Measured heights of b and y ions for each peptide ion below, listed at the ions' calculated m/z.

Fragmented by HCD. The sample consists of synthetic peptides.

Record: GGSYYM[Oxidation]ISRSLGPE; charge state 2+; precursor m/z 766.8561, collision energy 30
pk 245.113 1.00 (y2), pk 302.135 0.71 (y3), pk 745.384 0.56 (y7), pk 858.468 0.40 (y8), pk 1005.503 0.34 (y9)
pk 1231.578 0.30 (b11), pk 1168.567 0.29 (y10), pk 1288.599 0.28 (b12), pk 658.352 0.15 (y6), pk 365.146 0.08 (b4)
pk 202.082 0.07 (b3), pk 1118.494 0.07 (b10), pk 1031.462 0.07 (b9), pk 584.787 0.06 (y10^2+), pk 675.244 0.04 (b6)
pk 528.209 0.04 (b5), pk 415.219 0.04 (y4), pk 502.251 0.03 (y5), pk 148.060 0.03 (y1), pk 788.328 0.02 (b7)
pk 559.750 0.02 (b10^2+), pk 503.255 0.02 (y9^2+), pk 1331.630 0.01 (y11), pk 666.319 0.01 (y11^2+), pk 516.234 0.01 (b9^2+)
pk 644.803 0.01 (b12^2+), pk 115.050 0.01 (b2), pk 875.360 0.01 (b8)

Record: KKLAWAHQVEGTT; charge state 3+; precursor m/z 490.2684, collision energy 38
pk 120.066 1.00 (y1), pk 129.102 0.67 (b2^2+), pk 482.280 0.24 (b8^2+), pk 418.250 0.15 (b7^2+), pk 257.197 0.11 (b2)
pk 835.494 0.09 (b7), pk 221.113 0.07 (y2), pk 531.814 0.07 (b9^2+), pk 596.335 0.06 (b10^2+), pk 370.281 0.05 (b3)
pk 698.435 0.04 (b6), pk 441.318 0.04 (b4), pk 634.304 0.03 (y6), pk 624.846 0.03 (b11^2+), pk 627.398 0.03 (b5)
pk 963.552 0.02 (b8), pk 1062.621 0.01 (b9)

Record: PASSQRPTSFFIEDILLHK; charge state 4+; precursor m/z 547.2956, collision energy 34
pk 530.265 1.00 (b10^2+), pk 603.799 0.64 (b11^2+), pk 867.493 0.54 (y7), pk 284.172 0.44 (y2), pk 738.451 0.38 (y6)
pk 510.340 0.34 (y4), pk 169.097 0.32 (b2), pk 456.730 0.32 (b9^2+), pk 147.113 0.31 (y1), pk 397.256 0.24 (y3)
pk 782.376 0.19 (b14^2+), pk 623.424 0.18 (y5), pk 1059.522 0.16 (b10), pk 980.578 0.14 (y8), pk 434.250 0.11 (y7^2+)
pk 660.341 0.10 (b12^2+), pk 413.214 0.10 (b8^2+), pk 825.421 0.08 (b8), pk 627.321 0.08 (b6), pk 1206.590 0.07 (b11)
pk 369.729 0.07 (y6^2+), pk 673.362 0.07 (y17^3+), pk 681.377 0.07 (y11^2+), pk 256.129 0.06 (b3), pk 312.216 0.06 (y5^2+)
pk 912.453 0.06 (b9)

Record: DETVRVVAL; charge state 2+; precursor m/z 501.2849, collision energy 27
pk 757.493 1.00 (y7), pk 799.431 0.91 (b7), pk 870.468 0.72 (b8), pk 203.139 0.60 (y2), pk 132.102 0.54 (y1)
pk 700.362 0.44 (b6), pk 245.077 0.40 (b2), pk 656.445 0.26 (y6), pk 557.377 0.22 (y5), pk 601.294 0.18 (b5)
pk 350.685 0.13 (b6^2+), pk 346.124 0.07 (b3), pk 301.151 0.05 (b5^2+), pk 435.738 0.05 (b8^2+), pk 400.219 0.04 (b7^2+)
pk 302.207 0.02 (y3), pk 379.250 0.01 (y7^2+)

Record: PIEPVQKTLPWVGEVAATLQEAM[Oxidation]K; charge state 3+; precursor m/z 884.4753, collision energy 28
pk 340.187 1.00 (b3), pk 978.492 0.88 (y9), pk 1263.625 0.73 (y12), pk 211.144 0.65 (b2), pk 1006.593 0.50 (b9)
pk 907.455 0.49 (y8), pk 836.418 0.44 (y7), pk 1077.561 0.35 (y10), pk 735.371 0.35 (y6), pk 694.900 0.31 (b12^2+)
pk 787.932 0.30 (b14^2+), pk 1156.620 0.29 (y21^2+), pk 823.416 0.27 (y15^2+), pk 494.228 0.22 (y4), pk 622.286 0.21 (y5)
pk 1206.604 0.18 (y11), pk 365.185 0.18 (y3), pk 294.148 0.16 (y2), pk 1645.825 0.16 (y15), pk 664.366 0.15 (b6)
pk 1362.693 0.13 (y13), pk 536.308 0.13 (b5), pk 723.411 0.13 (b13^2+), pk 1289.725 0.12 (b11), pk 147.113 0.11 (y1)
pk 893.509 0.11 (b8), pk 1221.141 0.10 (y22^2+), pk 1179.639 0.09 (b22^2+), pk 437.239 0.09 (b4), pk 872.985 0.08 (b16^2+)
pk 1388.794 0.08 (b12)